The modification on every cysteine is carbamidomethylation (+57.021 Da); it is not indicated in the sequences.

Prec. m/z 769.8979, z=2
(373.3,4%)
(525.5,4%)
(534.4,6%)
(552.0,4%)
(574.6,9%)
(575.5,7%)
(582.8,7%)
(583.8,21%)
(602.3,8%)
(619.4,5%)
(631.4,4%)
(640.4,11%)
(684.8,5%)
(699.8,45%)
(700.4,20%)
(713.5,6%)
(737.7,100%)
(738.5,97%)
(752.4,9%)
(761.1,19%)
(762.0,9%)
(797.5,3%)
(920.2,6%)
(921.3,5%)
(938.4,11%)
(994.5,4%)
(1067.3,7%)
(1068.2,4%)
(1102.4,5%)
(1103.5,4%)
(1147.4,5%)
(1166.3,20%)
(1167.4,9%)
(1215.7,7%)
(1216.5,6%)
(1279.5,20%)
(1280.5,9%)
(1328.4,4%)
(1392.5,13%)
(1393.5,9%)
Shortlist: {"RTEM[Oxidation]ENE[Methyl]FVLIK": "50%", "RTEM[Oxidation]E[Methyl]NEFVLIK": "25%", "RTE[Methyl]M[Oxidation]ENEFVLIK": "10%"}
Source protein: Keratin, type II cytoskeletal 8 (KRT8, P05787) | Species: Homo sapiens
Peak labels, taking the likeliest candidate:
| m/z | ion |
|---|---|
| 373.3 | y3+ |
| 619.4 | y5+ |
| 920.2 | b7+ |
| 1067.3 | b8+ |
| 1166.3 | b9+ |
| 583.8 | b9++ |
| 1279.5 | b10+ |
| 640.4 | b10++ |
| 1392.5 | b11+ |
| 602.3 | y5-NH3+ |
| 1068.2 | b8+ 13C |
| 1167.4 | b9+ 13C |
| 1280.5 | b10+ 13C |
| 1393.5 | b11+ 13C |

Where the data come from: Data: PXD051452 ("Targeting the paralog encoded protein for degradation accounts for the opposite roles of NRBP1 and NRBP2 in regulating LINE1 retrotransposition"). Species sampled: Homo sapiens. The sample: strain: MCF-7; material: cells; extract: immunoprecipitate, in-gel trypsin digest. The digest was prepared with trypsin. Expect fragment mass errors of up to 0.5 m/z.